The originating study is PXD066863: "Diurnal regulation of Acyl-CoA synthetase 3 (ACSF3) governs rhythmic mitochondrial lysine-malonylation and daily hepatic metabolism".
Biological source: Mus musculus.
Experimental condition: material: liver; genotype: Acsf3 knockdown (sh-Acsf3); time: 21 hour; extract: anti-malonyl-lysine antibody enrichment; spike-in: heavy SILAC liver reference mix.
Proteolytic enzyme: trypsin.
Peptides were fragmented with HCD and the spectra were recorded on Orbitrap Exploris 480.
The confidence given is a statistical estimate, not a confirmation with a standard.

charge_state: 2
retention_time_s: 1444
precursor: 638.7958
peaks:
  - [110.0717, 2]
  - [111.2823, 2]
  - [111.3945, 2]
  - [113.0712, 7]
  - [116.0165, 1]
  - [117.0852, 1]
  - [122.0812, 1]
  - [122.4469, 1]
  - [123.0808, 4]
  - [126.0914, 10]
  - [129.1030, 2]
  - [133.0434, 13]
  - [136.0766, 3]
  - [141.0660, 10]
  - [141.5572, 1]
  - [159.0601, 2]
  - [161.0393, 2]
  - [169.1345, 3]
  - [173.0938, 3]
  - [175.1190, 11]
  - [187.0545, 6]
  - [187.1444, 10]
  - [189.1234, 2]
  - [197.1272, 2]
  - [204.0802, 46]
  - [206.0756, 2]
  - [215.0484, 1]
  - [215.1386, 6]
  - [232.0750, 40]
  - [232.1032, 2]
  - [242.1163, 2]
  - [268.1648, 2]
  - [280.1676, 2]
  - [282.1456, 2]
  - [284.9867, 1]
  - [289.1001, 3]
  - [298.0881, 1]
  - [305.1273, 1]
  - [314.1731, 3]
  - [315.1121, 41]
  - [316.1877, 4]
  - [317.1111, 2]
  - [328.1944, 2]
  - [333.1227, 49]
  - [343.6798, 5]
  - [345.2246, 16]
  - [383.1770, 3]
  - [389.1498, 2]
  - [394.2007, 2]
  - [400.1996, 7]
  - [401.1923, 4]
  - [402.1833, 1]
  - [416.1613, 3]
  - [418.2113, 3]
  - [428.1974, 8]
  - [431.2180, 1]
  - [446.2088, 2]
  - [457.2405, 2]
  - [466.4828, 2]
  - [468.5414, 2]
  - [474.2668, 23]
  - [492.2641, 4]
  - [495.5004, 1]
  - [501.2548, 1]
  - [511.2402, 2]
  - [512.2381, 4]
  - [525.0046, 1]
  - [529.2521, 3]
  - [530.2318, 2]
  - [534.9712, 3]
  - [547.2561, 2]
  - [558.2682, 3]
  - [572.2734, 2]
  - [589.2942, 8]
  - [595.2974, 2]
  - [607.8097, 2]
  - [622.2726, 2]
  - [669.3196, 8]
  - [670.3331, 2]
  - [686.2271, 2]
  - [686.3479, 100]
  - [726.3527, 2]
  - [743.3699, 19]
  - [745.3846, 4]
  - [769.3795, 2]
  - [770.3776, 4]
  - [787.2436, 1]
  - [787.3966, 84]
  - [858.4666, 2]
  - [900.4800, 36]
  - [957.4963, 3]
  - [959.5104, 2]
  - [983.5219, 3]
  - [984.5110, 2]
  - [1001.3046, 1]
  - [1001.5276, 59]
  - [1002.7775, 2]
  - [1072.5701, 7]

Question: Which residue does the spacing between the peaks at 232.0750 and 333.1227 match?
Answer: Gap 101.0477: threonine (T), residue mass 101.0477.

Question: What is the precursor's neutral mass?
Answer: 1275.577 Da, where the mass equals 2 times (m/z − 1.00728).

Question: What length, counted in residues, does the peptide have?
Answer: 10 residues.

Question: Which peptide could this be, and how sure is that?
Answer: C[+57.0215]ATITPDEK[+86.0004]R
Certainty: fairly high, 90%
Other contenders: -

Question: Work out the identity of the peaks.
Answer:
175.1190 → y1 +R
232.0750 → b2 +C[+57.0215]A
333.1227 → b3 +T
446.2088 → b4 +I
547.2561 → b5 +T
315.1121 → b3-18
428.1974 → b4-18
133.0434 → a1
204.0802 → a2
305.1273 → a3
418.2113 → a4
316.1877 → int(TIT)

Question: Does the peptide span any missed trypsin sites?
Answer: Missed sites: 0.

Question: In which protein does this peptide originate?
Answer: Isocitrate dehydrogenase [NADP] cytoplasmic (Idh1, O88844), residues 73 to 82.

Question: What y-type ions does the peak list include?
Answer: y1.